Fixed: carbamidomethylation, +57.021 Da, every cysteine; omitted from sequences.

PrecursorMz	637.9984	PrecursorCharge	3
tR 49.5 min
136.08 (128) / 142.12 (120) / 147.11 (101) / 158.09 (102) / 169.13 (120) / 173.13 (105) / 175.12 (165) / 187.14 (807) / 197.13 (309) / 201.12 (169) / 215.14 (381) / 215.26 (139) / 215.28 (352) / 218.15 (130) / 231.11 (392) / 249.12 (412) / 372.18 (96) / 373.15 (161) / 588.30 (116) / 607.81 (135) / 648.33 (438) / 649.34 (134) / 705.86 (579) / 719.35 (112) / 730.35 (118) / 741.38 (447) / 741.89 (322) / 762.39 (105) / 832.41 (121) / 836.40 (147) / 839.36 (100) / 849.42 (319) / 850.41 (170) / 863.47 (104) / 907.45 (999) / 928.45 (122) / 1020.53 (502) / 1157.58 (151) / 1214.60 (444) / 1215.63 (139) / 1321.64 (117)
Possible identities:
1. LTTDAPVGHIAAEQWFR 99%
Modified residues: none
Elemental formula: C87H130N24O25
Intensity explained: 59%
Bonds covered: 9 of 16
Neutral mass: 1910.973 Da
Order taken from the database: L1-T2, T3-D4, P6-V7, A12-F16
Annotation:
136.08 (128) (n/a) / 142.12 (120) (n/a) / 147.11 (101) (n/a) / 158.09 (102) (y1-NH3) / 169.13 (120) (n/a) / 173.13 (105) (n/a) / 175.12 (165) (y1) / 187.14 (807) (a2) / 197.13 (309) (b2-H2O) / 201.12 (169) (n/a) / 215.14 (381) (b2) / 215.26 (139) (n/a) / 215.28 (352) (n/a) / 218.15 (130) (n/a) / 231.11 (392) (n/a) / 249.12 (412) (n/a) / 372.18 (96) (n/a) / 373.15 (161) (n/a) / 588.30 (116) (n/a) / 607.81 (135) (y10++) / 648.33 (438) (y11-H2O++) / 649.34 (134) (n/a) / 705.86 (579) (y12++) / 719.35 (112) (n/a) / 730.35 (118) (n/a) / 741.38 (447) (y13++) / 741.89 (322) (n/a) / 762.39 (105) (n/a) / 832.41 (121) (n/a) / 836.40 (147) (y6) / 839.36 (100) (n/a) / 849.42 (319) (y15++) / 850.41 (170) (n/a) / 863.47 (104) (n/a) / 907.45 (999) (y7) / 928.45 (122) (n/a) / 1020.53 (502) (y8) / 1157.58 (151) (y9) / 1214.60 (444) (y10) / 1215.63 (139) (n/a) / 1321.64 (117) (n/a)

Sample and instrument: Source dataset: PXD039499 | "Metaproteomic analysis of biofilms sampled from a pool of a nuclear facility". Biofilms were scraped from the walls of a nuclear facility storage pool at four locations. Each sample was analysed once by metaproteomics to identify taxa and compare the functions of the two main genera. The sample: organism: biofilm bacterial community (Sphingomonas, Caulobacter, Acidovorax); material: biofilm scraped from pool wall; setting: storage pool for radioactive materials in a nuclear facility. Enzyme: trypsin. Recorded on Q Exactive HF.